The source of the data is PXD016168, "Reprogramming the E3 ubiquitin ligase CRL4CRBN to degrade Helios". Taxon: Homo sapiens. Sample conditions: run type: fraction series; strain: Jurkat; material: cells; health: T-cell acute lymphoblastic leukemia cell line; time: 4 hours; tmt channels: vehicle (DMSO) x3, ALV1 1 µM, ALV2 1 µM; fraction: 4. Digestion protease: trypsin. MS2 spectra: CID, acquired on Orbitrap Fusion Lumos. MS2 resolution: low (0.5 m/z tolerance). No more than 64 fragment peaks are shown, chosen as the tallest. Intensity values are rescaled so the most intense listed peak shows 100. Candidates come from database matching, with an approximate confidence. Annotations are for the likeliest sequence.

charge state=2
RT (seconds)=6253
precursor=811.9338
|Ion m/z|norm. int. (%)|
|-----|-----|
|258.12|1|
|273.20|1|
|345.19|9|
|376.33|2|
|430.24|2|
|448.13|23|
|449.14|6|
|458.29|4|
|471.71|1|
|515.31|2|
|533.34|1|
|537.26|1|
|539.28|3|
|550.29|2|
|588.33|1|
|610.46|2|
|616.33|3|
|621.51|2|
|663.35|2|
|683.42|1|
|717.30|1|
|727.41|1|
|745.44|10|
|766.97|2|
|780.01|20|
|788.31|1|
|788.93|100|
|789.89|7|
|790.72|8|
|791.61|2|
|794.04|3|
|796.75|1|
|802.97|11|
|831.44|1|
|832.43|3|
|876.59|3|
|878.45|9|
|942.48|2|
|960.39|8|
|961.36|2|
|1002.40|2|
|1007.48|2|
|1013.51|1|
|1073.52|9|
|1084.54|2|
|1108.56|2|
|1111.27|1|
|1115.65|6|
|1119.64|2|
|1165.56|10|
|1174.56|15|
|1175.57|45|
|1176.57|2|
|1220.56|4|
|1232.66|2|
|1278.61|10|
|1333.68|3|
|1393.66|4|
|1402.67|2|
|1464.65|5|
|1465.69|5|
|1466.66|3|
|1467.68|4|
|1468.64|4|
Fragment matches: 345.19 [b1] | 458.29 [b2] | 515.31 [b3] | 550.29 [y4] | 616.33 [b4] | 663.35 [y5] | 727.41 [b5-H2O] | 745.44 [b5] | 802.97 [precursor-H2O²⁺] | 832.43 [b6] | 878.45 [y7] | 942.48 [b7-H2O] | 960.39 [b7] | 961.36 [b7 isotope] | 1073.52 [b8] | 1108.56 [y9] | 1165.56 [y10] | 1220.56 [b9] | 1278.61 [y11] | 1333.68 [b10]
Possible identities:
#1 [TMT6plex]-DLGTESQIFIS[Formyl]R	85%
#2 something unlisted	15%
Elemental formula: C68[13C]4H116N17[15N]O24 | Matched intensity: 26% | Bond coverage: 10 of 11 | Species: Homo sapiens